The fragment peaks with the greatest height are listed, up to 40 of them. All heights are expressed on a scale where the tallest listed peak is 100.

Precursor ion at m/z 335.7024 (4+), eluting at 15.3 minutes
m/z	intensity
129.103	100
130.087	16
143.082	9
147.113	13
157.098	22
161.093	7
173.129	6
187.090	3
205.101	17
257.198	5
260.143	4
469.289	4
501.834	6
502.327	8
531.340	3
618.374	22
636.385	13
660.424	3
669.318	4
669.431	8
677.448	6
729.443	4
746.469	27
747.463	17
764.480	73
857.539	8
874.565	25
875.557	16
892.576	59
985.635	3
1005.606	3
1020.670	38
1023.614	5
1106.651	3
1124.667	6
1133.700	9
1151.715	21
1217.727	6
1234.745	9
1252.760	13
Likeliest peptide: KSTMKKSFRVK
How sure: 55%
Not ruled out: STMKKSFRVKK [35%]
Another sequence also explains some of the peaks.
Measured neutral mass: 1338.780 Da
Peak labels (top candidate): y1-H2O (129.103); y6 (764.480); y7 (892.576); y6-H2O (746.469); y7-H2O (874.565); y5-H2O (618.374); y7-NH3 (875.557); y1-NH3 (130.087); y1 (147.113); y5 (636.385); y9 (1124.667); y8 (1023.614); int(KK) (257.198); int(MK) (260.143); y9-H2O (1106.651); y8-H2O (1005.606); y4-H2O (531.340)

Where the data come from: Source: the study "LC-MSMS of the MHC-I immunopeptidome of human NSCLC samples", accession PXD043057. Species of origin: Homo sapiens. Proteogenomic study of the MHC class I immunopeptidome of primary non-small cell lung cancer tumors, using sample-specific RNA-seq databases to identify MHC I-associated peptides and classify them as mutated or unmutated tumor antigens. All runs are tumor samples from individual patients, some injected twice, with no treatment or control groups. Conditions of this sample: material: lung tumor tissue; clinical group: non-small cell lung carcinoma; extract: MHC class I immunoprecipitation (W6/32), eluted peptides. There was no protease digestion in this experiment. The instrument was orbitrap.